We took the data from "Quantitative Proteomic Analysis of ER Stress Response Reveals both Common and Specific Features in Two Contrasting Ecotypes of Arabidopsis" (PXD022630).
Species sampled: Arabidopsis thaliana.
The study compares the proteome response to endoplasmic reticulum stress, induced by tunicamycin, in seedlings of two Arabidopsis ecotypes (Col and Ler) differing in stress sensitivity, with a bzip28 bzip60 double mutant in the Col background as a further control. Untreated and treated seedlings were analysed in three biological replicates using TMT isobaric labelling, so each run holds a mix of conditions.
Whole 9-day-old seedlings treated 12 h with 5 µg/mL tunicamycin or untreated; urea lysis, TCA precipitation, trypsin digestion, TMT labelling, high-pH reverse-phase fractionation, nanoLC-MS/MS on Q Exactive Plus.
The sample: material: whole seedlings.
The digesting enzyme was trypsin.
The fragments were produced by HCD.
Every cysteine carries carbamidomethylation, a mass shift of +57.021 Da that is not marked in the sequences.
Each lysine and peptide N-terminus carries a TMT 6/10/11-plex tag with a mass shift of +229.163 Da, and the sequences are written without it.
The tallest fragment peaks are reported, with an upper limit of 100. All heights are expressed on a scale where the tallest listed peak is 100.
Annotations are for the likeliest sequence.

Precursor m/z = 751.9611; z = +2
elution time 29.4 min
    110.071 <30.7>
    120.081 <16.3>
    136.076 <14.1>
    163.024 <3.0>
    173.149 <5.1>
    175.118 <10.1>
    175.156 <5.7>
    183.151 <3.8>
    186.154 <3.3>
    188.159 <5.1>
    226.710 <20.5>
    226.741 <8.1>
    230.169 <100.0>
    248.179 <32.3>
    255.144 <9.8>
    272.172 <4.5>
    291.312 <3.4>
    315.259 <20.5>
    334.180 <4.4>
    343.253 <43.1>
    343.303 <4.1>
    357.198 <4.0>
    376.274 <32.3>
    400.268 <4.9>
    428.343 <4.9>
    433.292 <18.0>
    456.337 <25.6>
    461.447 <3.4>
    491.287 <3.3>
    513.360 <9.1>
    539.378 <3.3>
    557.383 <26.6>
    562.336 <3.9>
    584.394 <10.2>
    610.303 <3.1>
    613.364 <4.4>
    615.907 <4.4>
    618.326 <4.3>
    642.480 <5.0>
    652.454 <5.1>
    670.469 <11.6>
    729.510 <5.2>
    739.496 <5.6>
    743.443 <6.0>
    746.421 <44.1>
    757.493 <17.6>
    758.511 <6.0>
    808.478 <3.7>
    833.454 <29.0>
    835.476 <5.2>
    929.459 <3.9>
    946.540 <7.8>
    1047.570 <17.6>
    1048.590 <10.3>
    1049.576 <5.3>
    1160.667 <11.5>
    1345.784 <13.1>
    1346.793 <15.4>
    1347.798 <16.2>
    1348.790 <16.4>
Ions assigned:
m/z 376.274: y1+ +K
m/z 433.292: y2+ +G
m/z 562.336: y3+ +E
m/z 746.421: y5+ +PS
m/z 833.454: y6+ +S
m/z 946.540: y7+ +L
m/z 1160.667: y9+ +IT
m/z 343.253: b1+ +L
m/z 456.337: b2+ +I
m/z 557.383: b3+ +T
m/z 670.469: b4+ +L
m/z 757.493: b5+ +S
m/z 539.378: b3-H2O+
m/z 652.454: b4-H2O+
m/z 739.496: b5-H2O+
m/z 315.259: a1+
m/z 428.343: a2+
m/z 642.480: a4+
m/z 729.510: a5+
m/z 743.443: precursor-NH3++
m/z 230.169: cleaved tag
Plausible peptides:
1. LITLSPSEGK | 99%
Modifications: only the fixed ones; Molecular formula: C62[13C]8H121N13[15N]2O20; Error: -3.0 ppm; Explained intensity: 55%; Bond coverage: 8 of 9; Taxon: Arabidopsis thaliana; Order taken from the database: P6-S7
Probable second peptide in the scan: IGIAHSPAWFEAHDLADSQDGASIDR, 4+, precursor 752.87. Ions: y1+ 175.118, b2+ 400.268, b3+ 513.360, b4+ 584.394, y6+ 618.326, b6+ 808.478